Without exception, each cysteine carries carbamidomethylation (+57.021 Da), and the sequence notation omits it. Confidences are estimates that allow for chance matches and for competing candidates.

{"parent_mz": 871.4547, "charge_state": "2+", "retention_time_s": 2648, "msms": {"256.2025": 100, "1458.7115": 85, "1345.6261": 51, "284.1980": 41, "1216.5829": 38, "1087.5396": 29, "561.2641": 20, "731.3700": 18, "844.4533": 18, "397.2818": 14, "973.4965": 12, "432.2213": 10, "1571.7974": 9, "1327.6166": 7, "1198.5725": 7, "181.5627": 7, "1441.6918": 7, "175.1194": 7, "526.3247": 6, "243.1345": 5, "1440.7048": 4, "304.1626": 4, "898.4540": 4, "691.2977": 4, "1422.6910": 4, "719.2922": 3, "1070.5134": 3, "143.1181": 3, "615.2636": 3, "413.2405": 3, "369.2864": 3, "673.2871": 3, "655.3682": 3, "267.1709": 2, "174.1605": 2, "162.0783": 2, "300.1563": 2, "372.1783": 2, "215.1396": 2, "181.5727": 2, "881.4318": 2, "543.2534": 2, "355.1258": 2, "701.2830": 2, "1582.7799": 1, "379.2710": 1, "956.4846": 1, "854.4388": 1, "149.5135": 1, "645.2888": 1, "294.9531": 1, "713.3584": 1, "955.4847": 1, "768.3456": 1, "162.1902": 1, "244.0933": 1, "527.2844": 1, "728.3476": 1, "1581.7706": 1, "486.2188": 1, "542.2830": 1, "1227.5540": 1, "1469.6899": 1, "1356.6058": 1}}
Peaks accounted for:
256.2025,a2
1458.7115,y11
1345.6261,y10
284.1980,b2
1216.5829,y9
1087.5396,y8
561.2641,y4
731.3700,y5
844.4533,y6
397.2818,b3
973.4965,y7
432.2213,y3
1571.7974,y12
1327.6166,y10-H2O
1198.5725,y9-H2O
1441.6918,y11-NH3
175.1194,y1
526.3247,b4
243.1345,LE internal
1440.7048,y11-H2O
304.1626,y2
898.4540,b7
1070.5134,y8-NH3
143.1181,a1
413.2405,ELK(+42.01) internal
369.2864,a3
655.3682,b5
267.1709,b2-NH3
300.1563,K(+42.01)E internal
372.1783,LEE internal
215.1396,LE-CO internal
881.4318,b7-NH3
543.2534,y4-H2O
379.2710,b3-H2O
956.4846,y7-H2O M+1
713.3584,y5-H2O
955.4847,y7-H2O
244.0933,EN internal
527.2844,NELK(+42.01) internal
486.2188,LEEN internal
542.2830,ELK(+42.01)E internal
Rank 1: K(+42.01)ILEENELK(+42.01)EQER (confidence 0.90)
Formula: C74H124N20O28
Calculated monoisotopic mass: 1740.8894 Da
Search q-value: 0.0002
Protein: Cln three (Cln3) requiring protein (CTR9, A6ZN67)
Organism: Saccharomyces cerevisiae
Order not fixed by the main ion series: none

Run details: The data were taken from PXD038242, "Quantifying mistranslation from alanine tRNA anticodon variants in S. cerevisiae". Sample: Saccharomyces cerevisiae. Experimental condition: material: cells; medium: medium lacking leucine and uracil. The digest was prepared with trypsin. The peptide ions were fragmented by HCD; the mass spectrometer was Orbitrap Eclipse.